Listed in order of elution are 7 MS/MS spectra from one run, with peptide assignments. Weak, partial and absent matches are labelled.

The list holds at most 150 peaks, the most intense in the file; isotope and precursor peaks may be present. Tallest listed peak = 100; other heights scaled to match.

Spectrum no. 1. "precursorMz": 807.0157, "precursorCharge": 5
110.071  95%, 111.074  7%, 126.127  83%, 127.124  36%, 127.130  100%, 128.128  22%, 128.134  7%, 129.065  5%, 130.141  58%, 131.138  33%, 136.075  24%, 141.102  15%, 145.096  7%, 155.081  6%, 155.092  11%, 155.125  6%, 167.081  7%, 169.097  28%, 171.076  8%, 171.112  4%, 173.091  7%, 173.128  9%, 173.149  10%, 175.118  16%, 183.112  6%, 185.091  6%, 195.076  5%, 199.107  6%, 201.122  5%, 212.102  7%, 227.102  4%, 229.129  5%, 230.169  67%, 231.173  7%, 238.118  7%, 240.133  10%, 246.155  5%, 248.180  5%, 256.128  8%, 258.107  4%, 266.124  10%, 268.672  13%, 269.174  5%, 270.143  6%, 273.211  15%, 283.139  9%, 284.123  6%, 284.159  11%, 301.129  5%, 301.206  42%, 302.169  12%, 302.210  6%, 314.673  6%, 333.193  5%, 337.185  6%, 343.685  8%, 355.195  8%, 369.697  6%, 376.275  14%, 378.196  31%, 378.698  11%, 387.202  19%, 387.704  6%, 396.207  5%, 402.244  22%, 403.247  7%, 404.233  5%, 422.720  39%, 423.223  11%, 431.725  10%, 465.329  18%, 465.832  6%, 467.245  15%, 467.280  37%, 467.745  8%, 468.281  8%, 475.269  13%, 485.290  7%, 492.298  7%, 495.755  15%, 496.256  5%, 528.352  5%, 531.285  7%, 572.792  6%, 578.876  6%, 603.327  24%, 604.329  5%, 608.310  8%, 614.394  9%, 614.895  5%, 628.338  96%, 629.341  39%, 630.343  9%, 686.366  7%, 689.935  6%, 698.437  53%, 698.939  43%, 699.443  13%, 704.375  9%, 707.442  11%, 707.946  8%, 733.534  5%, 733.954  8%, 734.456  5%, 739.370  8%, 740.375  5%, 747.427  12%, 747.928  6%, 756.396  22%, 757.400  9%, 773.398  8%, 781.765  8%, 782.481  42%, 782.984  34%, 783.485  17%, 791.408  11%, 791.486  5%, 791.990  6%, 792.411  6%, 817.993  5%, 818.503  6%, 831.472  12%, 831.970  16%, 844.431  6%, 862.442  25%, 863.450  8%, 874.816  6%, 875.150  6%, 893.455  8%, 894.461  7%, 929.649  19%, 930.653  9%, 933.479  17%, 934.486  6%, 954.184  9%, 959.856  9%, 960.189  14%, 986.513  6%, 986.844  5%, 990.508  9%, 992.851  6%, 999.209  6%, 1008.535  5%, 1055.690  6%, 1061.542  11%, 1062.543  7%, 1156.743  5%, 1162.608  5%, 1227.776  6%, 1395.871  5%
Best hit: (+229.16)-APS(+79.97)PTSSAGEEGTK(+229.16)K(+229.16)PEPLSPASYHQPEGVAR isolated at M+1 (low); or (+229.16)-APSPT(+79.97)SSAGEEGTK(+229.16)K(+229.16)PEPLSPASYHQPEGVAR isolated at M+1 (very low); or (+229.16)-APSPTS(+79.97)SAGEEGTK(+229.16)K(+229.16)PEPLSPASYHQPEGVAR isolated at M+1 (very low)
Fragment annotation (best match):
127.130: reporter ion
628.338: y6
110.071: immonium H
126.127: reporter ion
230.169: intact tag
130.141: reporter ion
301.206: b1
629.341: y6 isotope
467.280: b3-H3PO4
127.124: reporter ion
131.138: reporter ion
136.075: immonium Y
402.244: y4
128.128: reporter ion
756.396: y7
175.118: y1
273.211: a1
757.400: y7 isotope
630.343: y6 2nd isotope
468.281: b3-H3PO4 isotope
739.370: y7-NH3
256.128: int. SPA
893.455: y8
128.134: reporter ion
531.285: y5
231.173: intact tag isotope
403.247: y4 isotope
111.074: immonium H isotope
238.118: int. SPA-H2O
894.461: y8 isotope
284.123: int. PEG
369.697: y7-H2O++
314.673: y6++
302.210: b1 isotope
246.155: y2
740.375: y7-NH3 isotope
229.129: y2-NH3
258.107: int. AGE

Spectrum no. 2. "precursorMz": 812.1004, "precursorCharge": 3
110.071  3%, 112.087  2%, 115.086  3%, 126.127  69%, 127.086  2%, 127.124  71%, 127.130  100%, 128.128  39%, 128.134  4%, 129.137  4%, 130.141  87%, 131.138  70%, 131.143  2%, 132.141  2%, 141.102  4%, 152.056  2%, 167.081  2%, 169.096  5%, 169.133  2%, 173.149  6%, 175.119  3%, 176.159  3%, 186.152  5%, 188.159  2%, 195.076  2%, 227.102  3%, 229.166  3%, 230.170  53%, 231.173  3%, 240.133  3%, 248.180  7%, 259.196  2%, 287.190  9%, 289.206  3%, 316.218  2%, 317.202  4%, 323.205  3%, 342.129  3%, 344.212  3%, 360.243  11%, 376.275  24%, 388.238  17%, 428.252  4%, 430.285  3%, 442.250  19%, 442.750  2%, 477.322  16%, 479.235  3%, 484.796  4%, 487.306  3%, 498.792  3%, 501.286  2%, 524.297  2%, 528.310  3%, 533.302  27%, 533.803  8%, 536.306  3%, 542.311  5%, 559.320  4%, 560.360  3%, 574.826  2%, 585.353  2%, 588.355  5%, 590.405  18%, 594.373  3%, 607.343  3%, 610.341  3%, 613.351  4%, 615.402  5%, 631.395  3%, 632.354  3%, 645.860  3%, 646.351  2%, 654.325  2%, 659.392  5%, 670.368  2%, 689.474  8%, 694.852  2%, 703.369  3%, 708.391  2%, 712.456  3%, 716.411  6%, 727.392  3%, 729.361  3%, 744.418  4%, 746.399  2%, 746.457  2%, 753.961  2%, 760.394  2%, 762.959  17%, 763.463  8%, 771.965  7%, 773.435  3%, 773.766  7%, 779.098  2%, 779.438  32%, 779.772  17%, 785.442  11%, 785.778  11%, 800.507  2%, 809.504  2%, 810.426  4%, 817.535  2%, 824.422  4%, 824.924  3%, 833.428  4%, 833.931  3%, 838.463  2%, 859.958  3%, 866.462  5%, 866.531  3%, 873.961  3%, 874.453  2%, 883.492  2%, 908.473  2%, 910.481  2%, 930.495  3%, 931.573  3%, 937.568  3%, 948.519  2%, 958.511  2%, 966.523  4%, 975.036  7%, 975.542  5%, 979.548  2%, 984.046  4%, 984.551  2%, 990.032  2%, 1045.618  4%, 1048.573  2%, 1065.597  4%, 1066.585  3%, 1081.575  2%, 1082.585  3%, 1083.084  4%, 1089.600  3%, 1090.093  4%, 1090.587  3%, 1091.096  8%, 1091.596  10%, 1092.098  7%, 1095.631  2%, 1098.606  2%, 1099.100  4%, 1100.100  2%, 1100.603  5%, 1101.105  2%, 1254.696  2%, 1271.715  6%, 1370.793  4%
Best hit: (+229.16)-GTPGAGGRLS(+79.97)PENNQVLTK(+229.16) (very high)
Protein's organism: Homo sapiens; Cleavage: one end was not made by the enzyme; Residues the ladder does not order: P3-G4, P11-E12
Fragment annotation:
127.130: reporter ion
130.141: reporter ion
127.124: reporter ion
131.138: reporter ion
126.127: reporter ion
230.170: intact tag
128.128: reporter ion
779.438: precursor-H3PO4+++
533.302: b10-H3PO4++
376.275: y1
442.250: b8++
590.405: y3
388.238: b2
779.772: precursor-H3PO4+++ isotope
477.322: y2
360.243: a2
287.190: b1
533.803: b10-H3PO4++ isotope
689.474: y4
975.036: y17-H3PO4++
1271.715: y9
975.542: y17-H3PO4++ isotope
542.311: b4
866.462: b8-NH3
824.422: b15-H3PO4++
613.351: b5
129.137: reporter ion
1045.618: y7
1065.597: b10-H3PO4
128.134: reporter ion
227.102: int. PE
231.173: intact tag isotope
873.961: b16-H3PO4++
824.924: b15-H3PO4++ isotope
931.573: y6
498.792: b9++
727.392: b7
930.495: b17-H3PO4++
703.369: b13-H3PO4++
817.535: y5
760.394: b14-H3PO4++
585.353: a5
646.351: b12-H3PO4++
800.507: y5-NH3
979.548: b9-NH3
131.143: reporter ion
1254.696: y9-NH3
259.196: a1
112.087: immonium R-NH3
670.368: b6
524.297: b4-H2O
883.492: b8
132.141: reporter ion isotope
442.750: b8++ isotope

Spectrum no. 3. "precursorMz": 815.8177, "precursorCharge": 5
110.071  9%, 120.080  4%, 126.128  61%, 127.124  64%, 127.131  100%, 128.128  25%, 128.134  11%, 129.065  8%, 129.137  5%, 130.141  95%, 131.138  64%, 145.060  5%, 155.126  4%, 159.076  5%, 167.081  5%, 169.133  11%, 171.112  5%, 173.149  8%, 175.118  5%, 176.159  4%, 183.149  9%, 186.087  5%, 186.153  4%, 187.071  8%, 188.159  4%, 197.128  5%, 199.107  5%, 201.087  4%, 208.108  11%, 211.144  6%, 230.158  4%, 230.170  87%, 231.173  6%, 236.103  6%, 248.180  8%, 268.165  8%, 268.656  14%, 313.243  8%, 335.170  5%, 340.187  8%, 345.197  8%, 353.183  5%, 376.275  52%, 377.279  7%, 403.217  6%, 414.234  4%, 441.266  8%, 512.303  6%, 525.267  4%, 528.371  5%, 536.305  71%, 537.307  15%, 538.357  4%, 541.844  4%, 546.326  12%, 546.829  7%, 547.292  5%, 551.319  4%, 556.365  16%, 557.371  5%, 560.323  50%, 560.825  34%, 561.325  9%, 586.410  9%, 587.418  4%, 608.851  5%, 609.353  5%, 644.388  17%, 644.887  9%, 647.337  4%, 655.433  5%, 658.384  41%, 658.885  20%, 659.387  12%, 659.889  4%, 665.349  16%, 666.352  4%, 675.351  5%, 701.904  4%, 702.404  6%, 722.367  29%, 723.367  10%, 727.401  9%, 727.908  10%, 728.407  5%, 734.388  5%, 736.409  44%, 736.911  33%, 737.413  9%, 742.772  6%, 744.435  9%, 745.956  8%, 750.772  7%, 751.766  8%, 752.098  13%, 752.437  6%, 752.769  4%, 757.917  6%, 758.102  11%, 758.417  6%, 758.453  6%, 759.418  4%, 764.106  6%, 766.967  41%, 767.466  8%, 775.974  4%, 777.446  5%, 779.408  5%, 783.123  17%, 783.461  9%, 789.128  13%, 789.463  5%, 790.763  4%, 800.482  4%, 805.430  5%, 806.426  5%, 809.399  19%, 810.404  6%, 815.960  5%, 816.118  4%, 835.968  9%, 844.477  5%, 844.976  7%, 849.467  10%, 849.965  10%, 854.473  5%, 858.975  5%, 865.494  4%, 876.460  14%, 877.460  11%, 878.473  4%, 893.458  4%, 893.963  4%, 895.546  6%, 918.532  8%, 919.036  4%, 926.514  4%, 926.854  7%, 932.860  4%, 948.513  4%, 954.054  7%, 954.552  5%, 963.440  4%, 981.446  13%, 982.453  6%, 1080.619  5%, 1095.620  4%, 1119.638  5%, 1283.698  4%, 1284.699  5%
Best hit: (+229.16)-DTTQSK(+229.16)PVSS(+79.97)PFPTK(+229.16)PLEGQAEGDSGEC(+57.02)K(+229.16) isolated at M+1 (moderate); or (+229.16)-DTTQSK(+229.16)PVS(+79.97)SPFPTK(+229.16)PLEGQAEGDSGEC(+57.02)K(+229.16) isolated at M+1 (very low)
Protein's organism: Homo sapiens
Fragment annotation (best match):
127.131: reporter ion
130.141: reporter ion
230.170: intact tag
536.305: y2
127.124: reporter ion
131.138: reporter ion
126.128: reporter ion
376.275: y1
560.323: b6++
736.409: b10-H3PO4++
658.384: b8++
560.825: b6++ isotope
736.911: b10-H3PO4++ isotope
722.367: y4
128.128: reporter ion
658.885: b8++ isotope
809.399: y5
556.365: int. PTK(+229.16)
665.349: y3
537.307: y2 isotope
268.656: y2++
981.446: y7
659.387: b8++ 2nd isotope
128.134: reporter ion
723.367: y4 isotope
737.413: b10-H3PO4++ 2nd isotope
561.325: b6++ 2nd isotope
340.187: int. PLE
345.197: b1
377.279: y1 isotope
982.453: y7 isotope
895.546: int. PTK(+229.16)PLE
702.404: b9++ isotope
810.404: y5 isotope
231.173: intact tag isotope
675.351: b4
557.371: int. PTK(+229.16) isotope
609.353: b7++ isotope
608.851: b7++
547.292: b3
1119.638: b6
129.137: reporter ion
659.889: b8++ 3rd isotope
525.267: int. PLEGQ
120.080: immonium F
551.319: b6-H2O++
666.352: y3 isotope
538.357: int. PTK(+229.16)-H2O
647.337: y3-H2O
800.482: int. PFPTK(+229.16)
963.440: y7-H2O
701.904: b9++

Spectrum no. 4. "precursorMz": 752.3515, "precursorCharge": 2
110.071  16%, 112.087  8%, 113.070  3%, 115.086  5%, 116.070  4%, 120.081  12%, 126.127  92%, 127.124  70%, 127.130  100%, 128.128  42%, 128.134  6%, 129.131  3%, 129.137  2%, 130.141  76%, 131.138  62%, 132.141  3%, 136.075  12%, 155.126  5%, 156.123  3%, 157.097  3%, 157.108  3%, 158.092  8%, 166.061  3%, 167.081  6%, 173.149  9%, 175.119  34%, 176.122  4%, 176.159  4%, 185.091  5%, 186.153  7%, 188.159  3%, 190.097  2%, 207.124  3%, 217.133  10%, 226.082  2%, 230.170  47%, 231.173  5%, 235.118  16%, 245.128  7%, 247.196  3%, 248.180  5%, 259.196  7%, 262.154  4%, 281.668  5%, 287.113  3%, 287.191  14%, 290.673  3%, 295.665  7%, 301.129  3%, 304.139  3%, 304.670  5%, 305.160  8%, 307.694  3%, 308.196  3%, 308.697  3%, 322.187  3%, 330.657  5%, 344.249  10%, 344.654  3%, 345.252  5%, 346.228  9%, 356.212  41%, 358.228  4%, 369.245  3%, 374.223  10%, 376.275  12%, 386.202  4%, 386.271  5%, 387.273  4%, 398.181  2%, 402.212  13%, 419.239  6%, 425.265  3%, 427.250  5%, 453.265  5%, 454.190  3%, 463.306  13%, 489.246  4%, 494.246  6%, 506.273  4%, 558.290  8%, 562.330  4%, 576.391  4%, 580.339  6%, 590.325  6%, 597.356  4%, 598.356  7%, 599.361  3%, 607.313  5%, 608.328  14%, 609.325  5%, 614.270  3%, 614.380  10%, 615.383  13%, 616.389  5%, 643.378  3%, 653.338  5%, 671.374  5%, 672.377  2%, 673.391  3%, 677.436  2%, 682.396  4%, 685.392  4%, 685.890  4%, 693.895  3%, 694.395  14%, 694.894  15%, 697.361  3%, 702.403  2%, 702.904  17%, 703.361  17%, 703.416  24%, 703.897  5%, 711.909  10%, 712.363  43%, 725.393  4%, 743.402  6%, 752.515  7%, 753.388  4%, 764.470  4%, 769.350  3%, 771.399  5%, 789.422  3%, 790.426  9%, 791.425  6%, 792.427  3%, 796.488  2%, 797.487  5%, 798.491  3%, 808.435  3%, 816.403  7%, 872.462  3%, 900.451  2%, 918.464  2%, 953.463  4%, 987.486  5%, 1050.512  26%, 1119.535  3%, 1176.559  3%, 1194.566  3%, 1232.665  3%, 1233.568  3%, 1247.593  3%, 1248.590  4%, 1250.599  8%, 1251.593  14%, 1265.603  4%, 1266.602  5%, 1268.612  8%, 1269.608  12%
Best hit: (+229.16)-GS(+79.97)PHYFSPFR (very high)
Protein's organism: Homo sapiens; Residues the ladder does not order: none
Fragment annotation:
127.130: reporter ion
126.127: reporter ion
130.141: reporter ion
127.124: reporter ion
131.138: reporter ion
230.170: intact tag
128.128: reporter ion
356.212: b2-H3PO4
175.119: y1
1050.512: y8
703.361: precursor-H3PO4++
110.071: immonium H
287.191: b1
402.212: y3-NH3
136.075: immonium Y
120.081: immonium F
305.160: y2-NH3
158.092: y1-NH3
112.087: immonium R-NH3
816.403: y6
259.196: a1
128.134: reporter ion
419.239: y3
494.246: b7-H3PO4++
590.325: b4-H3PO4
653.338: y5
231.173: intact tag isotope
987.486: b7-H3PO4
453.265: b3-H3PO4
489.246: y4-NH3
176.122: y1 isotope
953.463: y7
506.273: y4
454.190: b2
322.187: y2
1119.535: y9-H3PO4
157.108: y1-H2O
132.141: reporter ion isotope
129.131: reporter ion
900.451: b6-H3PO4
398.181: int. PHY
129.137: reporter ion

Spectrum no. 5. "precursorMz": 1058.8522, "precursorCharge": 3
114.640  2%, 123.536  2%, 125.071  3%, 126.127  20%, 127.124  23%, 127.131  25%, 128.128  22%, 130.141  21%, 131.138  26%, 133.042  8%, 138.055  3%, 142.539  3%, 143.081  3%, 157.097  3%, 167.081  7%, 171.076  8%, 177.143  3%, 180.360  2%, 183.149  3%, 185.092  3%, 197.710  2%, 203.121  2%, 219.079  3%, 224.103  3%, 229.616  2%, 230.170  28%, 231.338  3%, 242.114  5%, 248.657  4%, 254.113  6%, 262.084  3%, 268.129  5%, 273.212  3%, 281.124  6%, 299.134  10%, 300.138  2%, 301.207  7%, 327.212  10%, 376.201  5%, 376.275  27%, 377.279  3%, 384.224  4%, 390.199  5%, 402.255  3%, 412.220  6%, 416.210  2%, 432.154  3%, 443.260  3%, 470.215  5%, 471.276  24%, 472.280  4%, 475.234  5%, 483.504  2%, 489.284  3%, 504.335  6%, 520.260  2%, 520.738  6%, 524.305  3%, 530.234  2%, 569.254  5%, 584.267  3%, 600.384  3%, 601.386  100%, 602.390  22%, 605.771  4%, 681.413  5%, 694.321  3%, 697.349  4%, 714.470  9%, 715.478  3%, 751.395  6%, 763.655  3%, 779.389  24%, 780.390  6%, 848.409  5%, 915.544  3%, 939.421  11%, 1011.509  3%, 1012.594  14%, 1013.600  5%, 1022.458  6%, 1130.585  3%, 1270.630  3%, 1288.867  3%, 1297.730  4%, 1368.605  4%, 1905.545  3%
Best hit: (+229.16)-ATS(+79.97)PLC(+57.02)TSTASMVSSSPSTPSNIPQK(+229.16) (very high)
Protein's organism: Homo sapiens; Residues the ladder does not order: P4-L5, T7-S16, P17-T19, S21-N22
Fragment annotation:
601.386: y3
230.170: intact tag
376.275: y1
131.138: reporter ion
127.131: reporter ion
471.276: b3-H3PO4
779.389: b5
127.124: reporter ion
602.390: y3 isotope
128.128: reporter ion
130.141: reporter ion
126.127: reporter ion
1012.594: y7
939.421: b6
299.134: int. PSN
714.470: y4
133.042: immonium C(cam)
301.207: b1
167.081: int. SP-H2O
504.335: y2
751.395: a5
1022.458: b7-H2O
780.390: b5 isotope
281.124: int. PSN-H2O
412.220: int. PSNI
1013.600: y7 isotope
681.413: b5-H3PO4
569.254: b3
1297.730: y10
472.280: b3-H3PO4 isotope
1368.605: b11-H2O
715.478: y4 isotope
377.279: y1 isotope
402.255: b2
273.212: a1
157.097: int. SP-CO
219.079: int. SM
262.084: int. C(+57.02)T
185.092: int. SP
915.544: y6
584.267: int. PSTPSN
300.138: int. PSN isotope

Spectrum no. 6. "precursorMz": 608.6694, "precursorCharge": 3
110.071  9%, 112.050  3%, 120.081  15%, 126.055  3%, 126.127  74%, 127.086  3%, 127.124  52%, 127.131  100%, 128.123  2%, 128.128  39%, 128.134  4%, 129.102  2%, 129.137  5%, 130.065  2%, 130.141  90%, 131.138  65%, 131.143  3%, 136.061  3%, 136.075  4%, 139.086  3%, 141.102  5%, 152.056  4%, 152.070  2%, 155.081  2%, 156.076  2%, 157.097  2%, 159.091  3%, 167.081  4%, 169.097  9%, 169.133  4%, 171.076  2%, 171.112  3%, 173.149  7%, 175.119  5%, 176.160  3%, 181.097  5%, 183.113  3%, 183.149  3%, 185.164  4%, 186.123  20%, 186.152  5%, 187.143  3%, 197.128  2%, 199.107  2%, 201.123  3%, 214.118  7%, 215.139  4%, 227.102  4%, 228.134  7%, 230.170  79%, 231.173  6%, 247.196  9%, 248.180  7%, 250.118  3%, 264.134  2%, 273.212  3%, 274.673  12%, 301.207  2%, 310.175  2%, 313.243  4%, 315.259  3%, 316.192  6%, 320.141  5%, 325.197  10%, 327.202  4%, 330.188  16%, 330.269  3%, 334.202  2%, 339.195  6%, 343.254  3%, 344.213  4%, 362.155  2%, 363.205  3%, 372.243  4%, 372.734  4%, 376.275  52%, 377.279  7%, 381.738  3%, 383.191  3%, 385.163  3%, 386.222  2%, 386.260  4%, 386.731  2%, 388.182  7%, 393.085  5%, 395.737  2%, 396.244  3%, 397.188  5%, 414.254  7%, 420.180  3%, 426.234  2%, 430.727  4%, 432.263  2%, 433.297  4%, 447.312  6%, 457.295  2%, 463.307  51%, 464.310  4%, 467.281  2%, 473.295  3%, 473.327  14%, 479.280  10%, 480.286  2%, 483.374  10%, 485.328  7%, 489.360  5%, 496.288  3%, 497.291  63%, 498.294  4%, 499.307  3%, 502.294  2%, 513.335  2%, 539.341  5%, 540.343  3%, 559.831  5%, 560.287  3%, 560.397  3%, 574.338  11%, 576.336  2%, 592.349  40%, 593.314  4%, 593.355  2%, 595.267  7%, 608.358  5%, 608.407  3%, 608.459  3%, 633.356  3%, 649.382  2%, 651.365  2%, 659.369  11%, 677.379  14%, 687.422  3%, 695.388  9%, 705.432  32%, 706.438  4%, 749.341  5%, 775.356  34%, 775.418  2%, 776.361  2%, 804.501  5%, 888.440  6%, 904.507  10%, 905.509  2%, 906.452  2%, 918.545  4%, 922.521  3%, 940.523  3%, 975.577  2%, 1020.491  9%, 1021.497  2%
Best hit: (+229.16)-PST(+79.97)PTINVLESK(+229.16) (high)
Protein's organism: Homo sapiens; Residues the ladder does not order: P1-S2, P4-I6
Fragment annotation:
127.131: reporter ion
130.141: reporter ion
230.170: intact tag
126.127: reporter ion
131.138: reporter ion
497.291: b3-H3PO4
376.275: y1
127.124: reporter ion
463.307: y2
592.349: y3
128.128: reporter ion
775.356: b5-H2O
705.432: y4
186.123: int. NV-CO
574.338: y3-H2O
695.388: b5-H3PO4
1020.491: b7
377.279: y1 isotope
414.254: b2
214.118: int. NV
595.267: b3
228.134: int. IN
888.440: b6-H2O
231.173: intact tag isotope
804.501: y5
129.137: reporter ion
181.097: int. PT-H2O
918.545: y6
327.202: int. INV
706.438: y4 isotope
464.310: y2 isotope
215.139: int. TI
128.134: reporter ion
344.213: y4-H2O++
498.294: b3-H3PO4 isotope
386.260: a2
171.112: int. PT-CO
687.422: y4-H2O
922.521: b7-H3PO4
396.244: b2-H2O
187.143: int. TI-CO
131.143: reporter ion
1021.497: b7 isotope
776.361: b5-H2O isotope
197.128: int. TI-H2O
593.355: y3 isotope
199.107: int. PT
906.452: b6
128.123: reporter ion
426.234: int. PTIN

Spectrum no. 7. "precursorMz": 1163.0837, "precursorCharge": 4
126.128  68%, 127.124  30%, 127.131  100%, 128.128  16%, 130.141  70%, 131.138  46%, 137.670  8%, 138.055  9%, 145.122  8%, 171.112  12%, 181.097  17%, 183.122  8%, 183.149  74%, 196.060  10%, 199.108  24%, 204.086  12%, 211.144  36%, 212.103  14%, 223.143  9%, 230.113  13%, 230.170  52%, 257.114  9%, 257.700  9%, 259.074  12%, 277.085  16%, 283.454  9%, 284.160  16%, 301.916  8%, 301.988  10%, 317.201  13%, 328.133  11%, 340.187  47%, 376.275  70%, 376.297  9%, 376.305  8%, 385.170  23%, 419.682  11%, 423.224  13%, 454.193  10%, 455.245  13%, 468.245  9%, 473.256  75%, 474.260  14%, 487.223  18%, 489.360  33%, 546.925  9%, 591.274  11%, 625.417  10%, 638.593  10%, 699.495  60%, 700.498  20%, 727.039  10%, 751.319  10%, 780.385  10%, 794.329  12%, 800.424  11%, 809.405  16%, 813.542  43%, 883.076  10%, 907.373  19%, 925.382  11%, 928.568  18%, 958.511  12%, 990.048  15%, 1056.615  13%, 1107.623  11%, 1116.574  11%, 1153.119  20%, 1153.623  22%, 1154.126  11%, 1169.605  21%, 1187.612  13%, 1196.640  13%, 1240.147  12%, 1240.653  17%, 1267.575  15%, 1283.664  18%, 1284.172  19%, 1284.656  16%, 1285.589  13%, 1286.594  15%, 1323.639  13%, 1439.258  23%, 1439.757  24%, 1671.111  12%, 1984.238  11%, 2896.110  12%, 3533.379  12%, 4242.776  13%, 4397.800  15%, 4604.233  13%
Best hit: (+229.16)-SSS(+79.97)PTSSLTQPIEM(+15.99)PTLSSSPTEERPTVGPGQQDNPLLK(+229.16) isolated at M+1 (moderate); or (+229.16)-SS(+79.97)SPTSSLTQPIEM(+15.99)PTLSSSPTEERPTVGPGQQDNPLLK(+229.16) isolated at M+1 (very low)
Protein's organism: Homo sapiens
Fragment annotation (best match):
127.131: reporter ion
473.256: b3-H3PO4
376.275: y1
130.141: reporter ion
126.128: reporter ion
699.495: y4
230.170: intact tag
340.187: int. PIE
131.138: reporter ion
813.542: y5
489.360: y2
127.124: reporter ion
1439.757: y25++ isotope
1439.258: y25++
1153.623: y19++ isotope
1153.119: y19++
700.498: y4 isotope
1284.172: y22++ isotope
1283.664: y22++
487.223: int. PIEM(+15.99)
928.568: y6
1240.653: y21++ isotope
128.128: reporter ion
1286.594: b10 isotope
1267.575: b10-H2O
474.260: b3-H3PO4 isotope
212.103: int. GPG
317.201: b1
1187.612: b10-H3PO4
1285.589: b10
1056.615: y7
1196.640: y20++
1240.147: y21++
958.511: b8-H3PO4
925.382: b7-H2O
1154.126: y19++ 2nd isotope
751.319: b5-H2O
468.245: int. QPIE

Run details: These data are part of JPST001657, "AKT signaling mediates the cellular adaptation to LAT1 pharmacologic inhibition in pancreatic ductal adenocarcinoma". The sample was obtained from Homo sapiens. The sample was digested using trypsin. Instrument = Q Exactive.